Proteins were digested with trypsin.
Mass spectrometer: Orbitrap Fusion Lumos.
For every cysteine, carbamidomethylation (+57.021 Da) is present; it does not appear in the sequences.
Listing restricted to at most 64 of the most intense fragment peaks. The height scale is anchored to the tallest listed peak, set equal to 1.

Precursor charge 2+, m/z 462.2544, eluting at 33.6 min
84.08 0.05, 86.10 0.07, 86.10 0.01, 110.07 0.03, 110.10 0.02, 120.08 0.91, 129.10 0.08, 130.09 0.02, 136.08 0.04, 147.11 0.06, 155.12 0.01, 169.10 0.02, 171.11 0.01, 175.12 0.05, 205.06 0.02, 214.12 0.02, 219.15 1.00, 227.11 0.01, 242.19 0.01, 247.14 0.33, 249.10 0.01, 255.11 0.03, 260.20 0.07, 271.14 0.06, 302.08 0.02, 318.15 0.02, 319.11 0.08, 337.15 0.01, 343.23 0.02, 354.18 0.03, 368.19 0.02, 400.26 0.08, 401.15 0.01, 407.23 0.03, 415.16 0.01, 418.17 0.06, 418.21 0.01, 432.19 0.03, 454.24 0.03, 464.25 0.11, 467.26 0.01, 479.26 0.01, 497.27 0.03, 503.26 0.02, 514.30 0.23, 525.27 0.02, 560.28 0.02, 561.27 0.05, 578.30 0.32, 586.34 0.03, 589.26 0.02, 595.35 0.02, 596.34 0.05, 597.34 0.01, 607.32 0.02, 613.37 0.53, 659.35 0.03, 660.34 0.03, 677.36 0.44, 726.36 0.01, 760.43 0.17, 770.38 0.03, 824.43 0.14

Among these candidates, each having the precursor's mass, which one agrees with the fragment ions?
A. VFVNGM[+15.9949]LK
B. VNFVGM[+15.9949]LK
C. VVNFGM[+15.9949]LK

Answer: A
Totals of matched b and y ions: 8 for A, 6 for B and 5 for C.

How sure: very strong, 99%
Annotated peaks:
84.08: imm K-NH3
86.10: imm L/I
120.08: imm F
129.10: y1-H2O
130.09: y1-NH3
147.11: y1
205.06: GM[+15.9949] internal
214.12: VN internal
219.15: a2
242.19: y2-H2O
247.14: b2
260.20: y2
271.14: VNG internal
318.15: GM[+15.9949]L internal
319.11: NGM[+15.9949] internal
343.23: y3-CH4SO
400.26: y4-CH4SO
407.23: y3
418.17: VNGM[+15.9949] internal
418.21: FVNG internal
432.19: NGM[+15.9949]L internal
464.25: y4
514.30: y5-CH4SO
561.27: y5-NH3
578.30: y5
613.37: y6-CH4SO
660.34: y6-NH3
677.36: y6
760.43: y7-CH4SO
824.43: y7